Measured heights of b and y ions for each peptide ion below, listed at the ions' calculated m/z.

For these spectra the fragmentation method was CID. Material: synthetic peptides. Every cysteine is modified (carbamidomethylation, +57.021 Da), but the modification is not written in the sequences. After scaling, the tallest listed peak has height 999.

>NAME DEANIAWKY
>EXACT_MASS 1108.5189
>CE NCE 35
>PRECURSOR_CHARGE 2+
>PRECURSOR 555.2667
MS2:
> 182.081 (320) (y(1))
> 245.077 (290) (b(2))
> 310.176 (999) (y(2))
> 316.114 (120) (b(3))
> 430.157 (140) (b(4))
> 433.232 (30) (y(7)^2+)
> 464.730 (230) (b(8)^2+)
> 496.255 (480) (y(3))
> 497.753 (110) (y(8)^2+)
> 543.241 (490) (b(5))
> 567.293 (609) (y(4))
> 614.278 (300) (b(6))
> 680.377 (170) (y(5))
> 794.420 (230) (y(6))
> 800.357 (979) (b(7))
> 865.457 (410) (y(7))
> 928.452 (759) (b(8))

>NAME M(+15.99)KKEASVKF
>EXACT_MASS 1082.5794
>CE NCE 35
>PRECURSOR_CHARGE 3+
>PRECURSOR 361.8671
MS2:
> 166.086 (220) (y(1))
> 240.644 (20) (y(4)^2+)
> 267.141 (40) (b(4)^2+)
> 276.138 (40) (b(2))
> 294.181 (60) (y(2))
> 302.660 (40) (b(5)^2+)
> 340.684 (999) (y(6)^2+)
> 346.176 (110) (b(6)^2+)
> 393.250 (40) (y(3))
> 395.710 (30) (b(7)^2+)
> 404.233 (90) (b(3))
> 459.758 (310) (b(8)^2+)
> 468.779 (679) (y(8)^2+)
> 480.282 (90) (y(4))
> 533.275 (20) (b(4))
> 551.319 (50) (y(5))
> 680.361 (10) (y(6))
> 790.413 (70) (b(7))

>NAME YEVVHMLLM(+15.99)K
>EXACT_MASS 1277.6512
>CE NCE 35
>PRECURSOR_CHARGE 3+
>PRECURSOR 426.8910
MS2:
> 147.113 (20) (y(1))
> 293.113 (180) (b(2))
> 294.148 (30) (y(2))
> 314.658 (40) (b(5)^2+)
> 326.182 (20) (y(5)^2+)
> 380.178 (20) (b(6)^2+)
> 392.182 (20) (b(3))
> 394.712 (130) (y(6)^2+)
> 407.232 (30) (y(3))
> 444.246 (110) (y(7)^2+)
> 493.780 (999) (y(8)^2+)
> 520.316 (40) (y(4))
> 558.301 (380) (y(9)^2+)
> 628.309 (20) (b(5))
> 651.357 (50) (y(5))
> 788.416 (20) (y(6))

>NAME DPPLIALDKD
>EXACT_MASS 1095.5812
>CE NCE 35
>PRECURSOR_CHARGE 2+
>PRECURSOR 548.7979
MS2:
> 213.087 (130) (b(2))
> 262.140 (70) (y(2))
> 310.140 (90) (b(3))
> 377.167 (170) (y(3))
> 394.232 (10) (y(7)^2+)
> 423.224 (240) (b(4))
> 442.758 (889) (y(8)^2+)
> 482.279 (310) (b(9)^2+)
> 490.251 (200) (y(4))
> 491.284 (669) (y(9)^2+)
> 536.308 (310) (b(5))
> 561.288 (400) (y(5))
> 607.345 (220) (b(6))
> 674.372 (320) (y(6))
> 720.429 (310) (b(7))
> 787.456 (100) (y(7))
> 835.456 (270) (b(8))
> 884.509 (999) (y(8))
> 963.551 (120) (b(9))

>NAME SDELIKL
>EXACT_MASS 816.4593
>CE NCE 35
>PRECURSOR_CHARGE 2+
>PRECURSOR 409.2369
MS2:
> 132.102 (302) (y(1))
> 203.066 (349) (b(2))
> 260.197 (743) (y(2))
> 308.207 (23) (y(5)^2+)
> 332.109 (279) (b(3))
> 343.690 (395) (b(6)^2+)
> 365.721 (70) (y(6)^2+)
> 373.281 (441) (y(3))
> 445.193 (349) (b(4))
> 486.365 (349) (y(4))
> 558.277 (999) (b(5))
> 615.408 (674) (y(5))
> 686.372 (465) (b(6))
> 730.435 (23) (y(6))